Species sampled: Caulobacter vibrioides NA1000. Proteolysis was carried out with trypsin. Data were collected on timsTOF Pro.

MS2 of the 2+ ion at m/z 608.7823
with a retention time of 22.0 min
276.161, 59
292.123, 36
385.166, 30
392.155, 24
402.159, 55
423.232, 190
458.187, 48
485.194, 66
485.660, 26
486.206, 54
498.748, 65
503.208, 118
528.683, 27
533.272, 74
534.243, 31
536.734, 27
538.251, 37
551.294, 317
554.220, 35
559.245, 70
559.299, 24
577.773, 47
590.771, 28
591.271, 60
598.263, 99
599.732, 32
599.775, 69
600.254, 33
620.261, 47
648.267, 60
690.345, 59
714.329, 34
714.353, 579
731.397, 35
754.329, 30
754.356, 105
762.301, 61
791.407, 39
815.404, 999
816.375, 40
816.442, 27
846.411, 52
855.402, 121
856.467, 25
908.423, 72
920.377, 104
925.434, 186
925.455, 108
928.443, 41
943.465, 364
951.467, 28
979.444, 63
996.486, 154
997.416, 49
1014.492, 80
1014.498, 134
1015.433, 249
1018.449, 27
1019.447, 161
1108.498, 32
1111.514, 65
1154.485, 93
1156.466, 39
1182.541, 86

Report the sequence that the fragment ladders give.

The precursor is at m/z 608.7823, its charge is 2+, and its neutral mass is 1215.550 Da.

y series read C-terminus first; origin at water plus a proton (19.018):
y2 276.161: +257.143 = a gap, perhaps E + K, or R + T
y3 423.232: +147.071 = F
y4 551.294: +128.062 = Q
y5 714.353: +163.059 = Y
y6 815.404: +101.051 = T
y7 943.465: +128.061 = Q
y8 1014.498: +71.033 = A
From the end of the y ladder to the whole peptide (MH+): 202.06 = a gap, perhaps A + M, or D + S

Reading the b ions from the N-terminus, with a proton (1.007) as the start:
b 402.159: +401.152 = a gap that this step does not resolve
b 503.208: +101.049 = T

These singly charged ions give only part of the sequence: (202.06 Da)AQTYQF(257.143 Da).

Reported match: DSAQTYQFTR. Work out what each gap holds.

Gap 202.06 -> DS (202.059)
Gap 257.143 -> TR (257.149)
Peptide mass: 1215.552 Da (calculated).

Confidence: 0.99
Labelled peaks:
mz,ion
815.404,y6
714.353,y5
943.465,y7
551.294,y4
423.232,y3
996.486,y8-H2O
1014.498,y8
503.208,b5
925.455,y7-H2O
599.775,precursor-H2O++
485.194,b5-H2O
498.748,y8-H2O++
648.267,b6-H2O
276.161,y2
402.159,b4